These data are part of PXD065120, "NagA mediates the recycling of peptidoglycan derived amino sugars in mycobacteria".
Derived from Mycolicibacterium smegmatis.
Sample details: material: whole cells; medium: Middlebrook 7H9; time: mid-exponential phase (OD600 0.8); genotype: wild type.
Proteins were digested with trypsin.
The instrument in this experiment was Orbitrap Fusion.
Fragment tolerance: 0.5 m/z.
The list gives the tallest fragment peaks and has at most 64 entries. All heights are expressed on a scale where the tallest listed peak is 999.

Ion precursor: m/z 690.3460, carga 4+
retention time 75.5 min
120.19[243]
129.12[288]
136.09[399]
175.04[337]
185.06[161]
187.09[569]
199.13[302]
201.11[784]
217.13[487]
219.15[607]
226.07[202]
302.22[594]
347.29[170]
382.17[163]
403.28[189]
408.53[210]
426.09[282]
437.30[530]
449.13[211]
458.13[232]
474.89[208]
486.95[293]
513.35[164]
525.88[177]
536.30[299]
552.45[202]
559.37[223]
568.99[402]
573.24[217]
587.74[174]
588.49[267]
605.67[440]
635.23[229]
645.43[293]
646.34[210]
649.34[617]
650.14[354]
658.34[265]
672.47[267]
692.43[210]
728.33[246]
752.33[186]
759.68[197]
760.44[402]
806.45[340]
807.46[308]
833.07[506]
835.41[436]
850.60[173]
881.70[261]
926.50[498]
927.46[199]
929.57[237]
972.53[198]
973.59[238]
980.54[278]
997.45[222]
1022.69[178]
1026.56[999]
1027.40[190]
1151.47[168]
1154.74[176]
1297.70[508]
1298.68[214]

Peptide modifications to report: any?
No modification to report.

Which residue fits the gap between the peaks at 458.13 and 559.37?
The gap equals 101.24 and corresponds to threonine (T), which has a residue mass of 101.05.

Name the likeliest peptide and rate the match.
1. FVVDHEAQAPFGYPEVHYLTSPVR - 0.99

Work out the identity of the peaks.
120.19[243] imm. F
129.12[288] ?
136.09[399] imm. Y
175.04[337] y1
185.06[161] ?
187.09[569] ?
199.13[302] ?
201.11[784] ?
217.13[487] ?
219.15[607] a2
226.07[202] ?
302.22[594] ?
347.29[170] ?
382.17[163] ?
403.28[189] ?
408.53[210] ?
426.09[282] ?
437.30[530] ?
449.13[211] ?
458.13[232] y4
474.89[208] ?
486.95[293] y8^2
513.35[164] ?
525.88[177] ?
536.30[299] y9^2
552.45[202] ?
559.37[223] y5
568.99[402] ?
573.24[217] ?
587.74[174] ?
588.49[267] ?
605.67[440] ?
635.23[229] ?
645.43[293] ?
646.34[210] ?
649.34[617] ?
650.14[354] ?
658.34[265] ?
672.47[267] y6
692.43[210] ?
728.33[246] ?
752.33[186] ?
759.68[197] y13^2
760.44[402] ?
806.45[340] ?
807.46[308] ?
833.07[506] y14^2
835.41[436] y7
850.60[173] ?
881.70[261] y15^2
926.50[498] b8
927.46[199] b8 isotope
929.57[237] ?
972.53[198] y8
973.59[238] ?
980.54[278] ?
997.45[222] b9
1022.69[178] ?
1026.56[999] ?
1027.40[190] ?
1151.47[168] b20^2
1154.74[176] ?
1297.70[508] y11
1298.68[214] ?

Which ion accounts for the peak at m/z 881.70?
m/z 881.70 represents y15^2, namely the last 15 residues (PFGYPEVHYLTSPVR), charge 2+.

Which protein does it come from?
Probable nitronate monooxygenase (MSMEG_4971, A0R234), residues 280 to 303 (other genes whose proteins hold it: 1).

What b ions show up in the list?
b8, b9 and b20.